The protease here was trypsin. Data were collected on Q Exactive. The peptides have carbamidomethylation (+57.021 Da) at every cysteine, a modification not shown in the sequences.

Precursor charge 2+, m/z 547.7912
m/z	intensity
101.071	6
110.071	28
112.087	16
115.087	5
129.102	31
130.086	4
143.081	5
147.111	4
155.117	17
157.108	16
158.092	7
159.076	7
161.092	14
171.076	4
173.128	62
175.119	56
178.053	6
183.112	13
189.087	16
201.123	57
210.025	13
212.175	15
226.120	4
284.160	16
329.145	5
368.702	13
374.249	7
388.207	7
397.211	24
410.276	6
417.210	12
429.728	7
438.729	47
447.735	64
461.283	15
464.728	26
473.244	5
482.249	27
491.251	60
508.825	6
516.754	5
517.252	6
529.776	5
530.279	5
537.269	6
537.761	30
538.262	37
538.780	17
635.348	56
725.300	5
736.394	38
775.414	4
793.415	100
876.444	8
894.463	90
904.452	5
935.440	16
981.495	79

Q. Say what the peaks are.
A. 175.119 [y(1) +R], 374.249 [y(3) +AK], 461.283 [y(4) +S], 635.348 [y(6) +SS], 736.394 [y(7) +T], 368.702 [y(7)^2], 793.415 [y(8) +G], 397.211 [y(8)^2], 894.463 [y(9) +T], 447.735 [y(9)^2], 981.495 [y(10) +S], 491.251 [y(10)^2], 201.123 [b(2) +IS], 157.108 [y(1)-H2O], 158.092 [y(1)-NH3], 388.207 [y(8)-H2O^2], 876.444 [y(9)-H2O], 438.729 [y(9)-H2O^2], 482.249 [y(10)-H2O^2], 183.112 [b(2)-H2O], 284.160 [b(3)-H2O], 173.128 [a(2)], 159.076 [int. TG], 161.092 [int. ST-CO], 171.076 [int. ST-H2O], 189.087 [int. ST], 112.087 [immonium R-NH3]

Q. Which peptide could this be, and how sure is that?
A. ISTGTSSSAKR
Match probability: 0.99

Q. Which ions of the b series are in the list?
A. b2.

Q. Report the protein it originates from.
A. Cytospin-A (Specc1l, Q2KN98), residues 100 to 110.

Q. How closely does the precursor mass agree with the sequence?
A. The computed m/z is 547.7937; the error is therefore -4.5 ppm.

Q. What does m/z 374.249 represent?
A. At m/z 374.249 the ion is y(3), which denotes the last 3 residues (AKR), charge 1+.